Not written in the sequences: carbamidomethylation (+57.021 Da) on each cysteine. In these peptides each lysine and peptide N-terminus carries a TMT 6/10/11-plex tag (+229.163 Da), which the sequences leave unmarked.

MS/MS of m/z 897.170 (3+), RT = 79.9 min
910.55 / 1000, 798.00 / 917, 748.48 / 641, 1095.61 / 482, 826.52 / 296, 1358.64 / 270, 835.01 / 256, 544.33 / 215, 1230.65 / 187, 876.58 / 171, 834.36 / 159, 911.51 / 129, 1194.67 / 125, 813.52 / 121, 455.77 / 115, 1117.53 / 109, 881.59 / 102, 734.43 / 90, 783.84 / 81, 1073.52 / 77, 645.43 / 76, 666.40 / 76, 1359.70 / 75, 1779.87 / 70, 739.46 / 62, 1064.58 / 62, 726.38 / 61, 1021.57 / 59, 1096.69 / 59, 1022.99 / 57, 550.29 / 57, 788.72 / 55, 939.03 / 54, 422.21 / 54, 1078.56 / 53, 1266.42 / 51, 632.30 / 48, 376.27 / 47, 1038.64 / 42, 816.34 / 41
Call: SSVETTPSVIQHVGQPPATPAK, very strong, 99%
Bonds covered: 13 of 21 | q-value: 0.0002 | Precursor neutral mass: 2688.488 Da
Identified fragments:
y1	376.27
y7 2+	455.77
y3	544.33
b4	632.30
y4	645.43
y11 2+	666.40
b12-H2O 2+	739.46
b12 2+	748.48
b13 2+	798.00
y6	813.52
b6-H2O	816.34
b14 2+	826.52
b6	834.36
b15-H2O 2+	881.59
y7	910.55
y7 M+1	911.51
b16 2+	939.03
y8-NH3	1021.57
b18 2+	1022.99
y8	1038.64
b19-H2O 2+	1064.58
b19 2+	1073.52
y9-NH3	1078.56
y9	1095.61
y9 M+1	1096.69
b9	1117.53
y10	1194.67
b10	1230.65
b11	1358.64
b11 M+1	1359.70
b15	1779.87

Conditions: Taxonomy: Homo sapiens. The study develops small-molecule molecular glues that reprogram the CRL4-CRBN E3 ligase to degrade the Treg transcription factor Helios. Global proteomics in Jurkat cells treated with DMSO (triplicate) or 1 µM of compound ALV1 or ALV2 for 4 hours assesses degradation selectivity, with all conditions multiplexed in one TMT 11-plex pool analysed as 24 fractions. Sample details: run type: fraction series; strain: Jurkat; material: cells; health: T-cell acute lymphoblastic leukemia cell line; time: 4 hours; tmt channels: vehicle (DMSO) x3, ALV1 1 µM, ALV2 1 µM; fraction: 1. Proteins were subjected to digestion with trypsin. Precursors were fragmented using CID; instrument: Orbitrap Fusion Lumos. Fragment masses are of low resolution, good to about 0.5 m/z.